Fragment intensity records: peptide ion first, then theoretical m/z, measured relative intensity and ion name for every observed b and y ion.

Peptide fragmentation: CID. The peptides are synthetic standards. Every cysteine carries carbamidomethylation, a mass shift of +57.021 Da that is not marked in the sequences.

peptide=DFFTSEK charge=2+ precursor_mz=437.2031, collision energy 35
(147.1128, 5) (y1)
(263.1026, 372) (b2)
(276.1554, 6) (y2)
(306.1554, 9) (y5++)
(363.1874, 47) (y3)
(379.6896, 17) (y6++)
(410.1711, 75) (b3)
(464.2351, 174) (y4)
(511.2187, 27) (b4)
(598.2507, 1) (b5)
(611.3035, 999) (y5)
(727.2933, 7) (b6)
(758.3719, 1) (y6)

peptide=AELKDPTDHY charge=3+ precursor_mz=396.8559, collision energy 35
(182.0812, 12) (y1)
(201.0870, 178) (b2)
(217.5871, 1) (y3++)
(221.6366, 1) (b4++)
(268.1110, 1) (y4++)
(279.1501, 17) (b5++)
(314.1711, 11) (b3)
(316.6374, 28) (y5++)
(319.1401, 5) (y2)
(327.6765, 5) (b6++)
(374.1508, 5) (y6++)
(378.2003, 17) (b7++)
(434.1670, 19) (y3)
(438.1983, 57) (y7++)
(442.2660, 3) (b4)
(494.7404, 999) (y8++)
(504.2433, 12) (b9++)
(535.2147, 9) (y4)
(557.2930, 16) (b5)
(559.2617, 59) (y9++)
(632.2675, 21) (y5)
(654.3457, 2) (b6)
(747.2944, 19) (y6)
(755.3934, 1) (b7)
(870.4203, 1) (b8)
(875.3893, 1) (y7)

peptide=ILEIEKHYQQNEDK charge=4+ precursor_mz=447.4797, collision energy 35
(147.1128, 19) (y1)
(196.0948, 1) (y3++)
(227.1754, 133) (b2)
(253.1163, 2) (y4++)
(262.1397, 106) (y2)
(288.5044, 1) (b7+++)
(317.1456, 3) (y5++)
(354.4931, 4) (y8+++)
(356.2180, 22) (b3)
(363.7234, 3) (b6++)
(381.1748, 12) (y6++)
(385.5450, 23) (b9+++)
(391.1823, 43) (y3)
(397.1914, 54) (y9+++)
(428.2312, 16) (b10+++)
(432.2529, 27) (b7++)
(440.2056, 18) (y10+++)
(462.7065, 36) (y7++)
(466.2455, 20) (b11+++)
(469.3021, 10) (b4)
(477.9003, 70) (y11+++)
(505.2253, 48) (y4)
(509.2597, 170) (b12+++)
(520.9145, 999) (y12+++)
(531.2360, 15) (y8++)
(577.8138, 25) (b9++)
(595.2834, 34) (y9++)
(598.3447, 17) (b5)
(633.2839, 43) (y5)
(641.8431, 44) (b10++)
(659.8047, 58) (y10++)
(698.8646, 59) (b11++)
(716.3468, 141) (y11++)
(726.4396, 2) (b6)
(761.3424, 4) (y6)
(763.3859, 4) (b12++)
(780.8681, 19) (y12++)
(863.4985, 1) (b7)
(924.4058, 3) (y7)
(1061.4647, 1) (y8)
(1154.6205, 1) (b9)

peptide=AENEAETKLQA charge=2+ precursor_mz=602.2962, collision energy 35
(201.0870, 49) (b2)
(218.1135, 69) (y2)
(315.1299, 37) (b3)
(331.1976, 51) (y3)
(380.7136, 9) (y7++)
(437.2010, 12) (b8++)
(444.1725, 110) (b4)
(445.2349, 16) (y8++)
(459.2926, 75) (y4)
(493.7431, 104) (b9++)
(502.2564, 196) (y9++)
(515.2096, 83) (b5)
(557.7724, 999) (b10++)
(560.3402, 115) (y5)
(566.7776, 24) (y10++)
(644.2522, 96) (b6)
(689.3828, 125) (y6)
(745.2999, 64) (b7)
(760.4199, 119) (y7)
(873.3948, 149) (b8)
(889.4625, 34) (y8)
(986.4789, 311) (b9)
(1003.5055, 28) (y9)

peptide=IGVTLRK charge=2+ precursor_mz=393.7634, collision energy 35
(147.1128, 52) (y1)
(171.1128, 168) (b2)
(259.1765, 35) (y4++)
(270.1812, 97) (b3)
(303.2139, 59) (y2)
(308.7107, 519) (y5++)
(320.7107, 21) (b6++)
(337.2214, 999) (y6++)
(371.2289, 69) (b4)
(416.2980, 189) (y3)
(484.3130, 8) (b5)
(517.3456, 888) (y4)
(616.4141, 291) (y5)
(640.4141, 169) (b6)
(673.4355, 514) (y6)

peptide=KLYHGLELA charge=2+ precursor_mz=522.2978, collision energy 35
(203.1390, 89) (y2)
(242.1863, 19) (b2)
(300.1686, 24) (b5++)
(320.1767, 14) (y6++)
(332.1816, 11) (y3)
(356.7107, 39) (b6++)
(401.7083, 9) (y7++)
(405.2496, 26) (b3)
(445.2657, 21) (y4)
(458.2504, 52) (y8++)
(477.7740, 999) (b8++)
(502.2871, 23) (y5)
(542.3085, 35) (b4)
(599.3300, 39) (b5)
(639.3461, 37) (y6)
(712.4141, 44) (b6)
(802.4094, 102) (y7)
(841.4567, 130) (b7)
(915.4935, 89) (y8)
(954.5407, 29) (b8)